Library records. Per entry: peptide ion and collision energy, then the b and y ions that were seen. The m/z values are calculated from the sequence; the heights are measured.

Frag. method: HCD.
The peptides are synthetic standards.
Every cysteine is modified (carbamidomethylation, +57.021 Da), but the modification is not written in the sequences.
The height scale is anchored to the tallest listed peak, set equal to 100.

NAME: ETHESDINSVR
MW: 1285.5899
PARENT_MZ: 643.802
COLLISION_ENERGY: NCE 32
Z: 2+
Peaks
m/z 175.119 intensidad 14 (y1)
m/z 231.098 intensidad 1 (b2)
m/z 274.187 intensidad 3 (y2)
m/z 361.219 intensidad 5 (y3)
m/z 368.156 intensidad 20 (b3)
m/z 475.262 intensidad 11 (y4)
m/z 497.199 intensidad 11 (b4)
m/z 528.757 intensidad 99 (y9^2)
m/z 579.281 intensidad 17 (y10^2)
m/z 584.231 intensidad 3 (b5)
m/z 588.346 intensidad 29 (y5)
m/z 699.258 intensidad 4 (b6)
m/z 703.373 intensidad 18 (y6)
m/z 790.405 intensidad 89 (y7)
m/z 812.342 intensidad 2 (b7)
m/z 919.448 intensidad 100 (y8)
m/z 926.385 intensidad 1 (b8)
m/z 1056.507 intensidad 15 (y9)
//

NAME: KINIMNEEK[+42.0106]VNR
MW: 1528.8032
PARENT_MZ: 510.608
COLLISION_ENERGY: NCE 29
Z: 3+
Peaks
m/z 175.119 intensidad 15 (y1)
m/z 242.186 intensidad 9 (b2)
m/z 279.672 intensidad 11 (y4^2)
m/z 289.162 intensidad 48 (y2)
m/z 356.229 intensidad 3 (b3)
m/z 388.230 intensidad 88 (y3)
m/z 422.223 intensidad 3 (b7^2)
m/z 469.313 intensidad 45 (b4)
m/z 558.336 intensidad 100 (y4)
m/z 600.354 intensidad 30 (b5)
m/z 687.378 intensidad 52 (y5)
m/z 714.397 intensidad 18 (b6)
m/z 816.421 intensidad 16 (y6)
m/z 843.439 intensidad 16 (b7)
m/z 930.464 intensidad 16 (y7)
m/z 972.482 intensidad 15 (b8)
//

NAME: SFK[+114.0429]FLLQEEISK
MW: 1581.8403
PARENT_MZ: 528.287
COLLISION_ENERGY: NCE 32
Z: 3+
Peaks
m/z 147.113 intensidad 18 (y1)
m/z 234.145 intensidad 56 (y2)
m/z 235.108 intensidad 70 (b2)
m/z 347.229 intensidad 29 (y3)
m/z 367.190 intensidad 3 (y6^2)
m/z 369.203 intensidad 4 (b5^2)
m/z 423.732 intensidad 4 (y7^2)
m/z 425.745 intensidad 2 (b6^2)
m/z 476.271 intensidad 31 (y4)
m/z 477.246 intensidad 29 (b3)
m/z 605.314 intensidad 82 (y5)
m/z 624.314 intensidad 35 (b4)
m/z 674.877 intensidad 19 (y10^2)
m/z 733.373 intensidad 100 (y6)
m/z 737.398 intensidad 79 (b5)
m/z 846.457 intensidad 56 (y7)
m/z 850.482 intensidad 15 (b6)
m/z 959.541 intensidad 24 (y8)
m/z 1106.609 intensidad 8 (y9)
m/z 1107.583 intensidad 6 (b8)
//

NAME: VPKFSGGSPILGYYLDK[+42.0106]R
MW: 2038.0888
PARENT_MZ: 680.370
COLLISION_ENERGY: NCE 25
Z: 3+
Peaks
m/z 175.119 intensidad 3 (y1)
m/z 345.224 intensidad 17 (y2)
m/z 368.703 intensidad 10 (y5^2)
m/z 380.703 intensidad 1 (b8^2)
m/z 429.229 intensidad 19 (b9^2)
m/z 450.235 intensidad 13 (y6^2)
m/z 460.251 intensidad 29 (y3)
m/z 478.745 intensidad 5 (y7^2)
m/z 485.771 intensidad 24 (b10^2)
m/z 535.287 intensidad 18 (y8^2)
m/z 542.313 intensidad 17 (b11^2)
m/z 570.824 intensidad 13 (b12^2)
m/z 573.336 intensidad 46 (y4)
m/z 640.356 intensidad 9 (y10^2)
m/z 652.356 intensidad 12 (b13^2)
m/z 733.888 intensidad 7 (b14^2)
m/z 736.399 intensidad 63 (y5)
m/z 760.399 intensidad 16 (b8)
m/z 790.430 intensidad 2 (b15^2)
m/z 899.462 intensidad 31 (y6)
m/z 921.991 intensidad 1 (y16^2)
m/z 956.484 intensidad 100 (y7)
m/z 970.536 intensidad 42 (b10)
m/z 1069.568 intensidad 25 (y8)
m/z 1083.620 intensidad 12 (b11)
m/z 1140.641 intensidad 14 (b12)
m/z 1182.652 intensidad 1 (y9)
m/z 1303.704 intensidad 6 (b13)
//